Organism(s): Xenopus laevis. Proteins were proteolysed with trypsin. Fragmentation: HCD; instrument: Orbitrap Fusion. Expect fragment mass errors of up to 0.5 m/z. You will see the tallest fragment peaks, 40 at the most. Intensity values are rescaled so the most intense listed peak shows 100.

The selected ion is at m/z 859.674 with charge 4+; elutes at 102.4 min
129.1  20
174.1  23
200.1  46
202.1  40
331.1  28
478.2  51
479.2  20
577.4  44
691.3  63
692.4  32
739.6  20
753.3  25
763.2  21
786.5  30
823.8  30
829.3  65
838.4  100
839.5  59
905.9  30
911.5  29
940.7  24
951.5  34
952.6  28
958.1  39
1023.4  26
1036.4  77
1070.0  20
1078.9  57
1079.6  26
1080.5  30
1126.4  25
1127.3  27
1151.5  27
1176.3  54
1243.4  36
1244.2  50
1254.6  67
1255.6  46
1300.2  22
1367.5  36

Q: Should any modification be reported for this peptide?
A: No modification to report.

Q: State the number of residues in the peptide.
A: Number of residues: 29.

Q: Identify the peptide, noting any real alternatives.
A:
#1 NSEFQVHEIVSHFLYTHLCAEIFNVTTTR, firm, 99%

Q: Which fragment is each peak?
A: y5 at 577.4; y6 at 691.3; y7 at 838.4; y8 at 951.5; y9 at 1080.5; y10 at 1151.5; y11 at 1254.6; y12 at 1367.5; y19^2+ at 1127.3; y23^3+ at 911.5; y27^3+ at 1078.9; b2 at 202.1; b3 at 331.1; b21^2+ at 1243.4; b21^3+ at 829.3; a2 at 174.1; y4 or b4 at 478.2; y6 isotope at 692.4; y7 isotope at 839.5; y11 isotope at 1255.6

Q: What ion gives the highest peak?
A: At m/z 838.4: y7, corresponding to the last 7 residues (FNVTTTR), charge 1+.

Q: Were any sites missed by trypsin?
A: The peptide contains none.